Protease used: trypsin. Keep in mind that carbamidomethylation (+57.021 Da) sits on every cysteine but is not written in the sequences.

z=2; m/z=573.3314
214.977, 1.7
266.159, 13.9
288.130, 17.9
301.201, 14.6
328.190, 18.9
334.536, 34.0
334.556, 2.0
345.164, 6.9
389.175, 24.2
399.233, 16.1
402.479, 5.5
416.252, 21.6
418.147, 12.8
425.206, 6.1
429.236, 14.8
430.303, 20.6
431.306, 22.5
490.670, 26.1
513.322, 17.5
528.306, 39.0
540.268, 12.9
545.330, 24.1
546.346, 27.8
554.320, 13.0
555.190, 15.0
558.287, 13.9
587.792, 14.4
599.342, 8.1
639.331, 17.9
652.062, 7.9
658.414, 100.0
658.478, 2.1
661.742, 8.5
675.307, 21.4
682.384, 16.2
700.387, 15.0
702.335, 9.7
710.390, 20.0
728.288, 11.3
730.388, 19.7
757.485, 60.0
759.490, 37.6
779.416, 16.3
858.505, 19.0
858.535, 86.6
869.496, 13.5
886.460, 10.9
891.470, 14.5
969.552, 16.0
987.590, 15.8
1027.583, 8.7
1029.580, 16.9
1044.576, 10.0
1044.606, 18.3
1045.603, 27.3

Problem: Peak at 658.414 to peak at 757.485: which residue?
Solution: Gap 99.071: valine (V), residue mass 99.068.

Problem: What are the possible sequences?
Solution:
#1 TGETVLDVALK, high, 99%

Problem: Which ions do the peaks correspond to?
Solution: y6 (658.41), y8 (858.54), y7 (757.49), y5-NH3 (528.31), b4 (389.18), y5 (545.33), y4 (430.30), internal VLD (328.19), y10 (1044.61), y9-H2O (969.55), y9 (987.59), internal TVLD (429.24), b9 (886.46), y10-NH3 (1027.58)

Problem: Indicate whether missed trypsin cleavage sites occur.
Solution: None.